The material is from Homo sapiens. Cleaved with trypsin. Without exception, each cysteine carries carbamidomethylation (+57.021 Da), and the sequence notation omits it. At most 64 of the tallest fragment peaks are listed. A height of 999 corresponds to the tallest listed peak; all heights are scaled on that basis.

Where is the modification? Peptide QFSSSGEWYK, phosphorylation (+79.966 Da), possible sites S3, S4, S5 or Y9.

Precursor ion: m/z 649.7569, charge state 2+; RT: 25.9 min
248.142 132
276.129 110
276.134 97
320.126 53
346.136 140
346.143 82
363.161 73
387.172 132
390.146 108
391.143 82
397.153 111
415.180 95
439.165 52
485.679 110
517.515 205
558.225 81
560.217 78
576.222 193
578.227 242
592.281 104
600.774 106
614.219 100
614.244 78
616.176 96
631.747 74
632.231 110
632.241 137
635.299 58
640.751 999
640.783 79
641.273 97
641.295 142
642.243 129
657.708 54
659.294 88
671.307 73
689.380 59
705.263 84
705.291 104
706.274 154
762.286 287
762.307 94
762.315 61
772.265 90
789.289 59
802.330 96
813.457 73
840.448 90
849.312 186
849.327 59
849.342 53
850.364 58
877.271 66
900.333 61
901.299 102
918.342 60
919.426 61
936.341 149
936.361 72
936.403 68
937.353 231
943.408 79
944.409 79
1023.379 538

What is seen for y2 at 390.146, y3 at 576.222 and y5 at 762.286 fits Y9 and does not fit S5. With the modification on Y9 there is a fit to y3 at 576.222, y5 at 762.286 and y6 at 849.312; with it on S4 there is not. Localization to Y9 is in line with y3 at 576.222, y5 at 762.286 and y6 at 849.312; localization to S3 is not. The site of modification is Y9; the peptide is QFSSSGEWY(ph)K.

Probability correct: 0.99
Ions assigned:
ion	m/z
a2	248.142
b2	276.134
b3-NH3	346.143
b3	363.161
y2	390.146
y3	576.222
precursor-H3PO4 2+	600.774
int(GEWY(ph))	616.176
precursor-H2O 2+	640.751
y4	705.263
b7-H2O	705.291
b7-NH3	706.274
y5	762.286
y6	849.312
y7-H2O	918.342
y7	936.341
y8	1023.379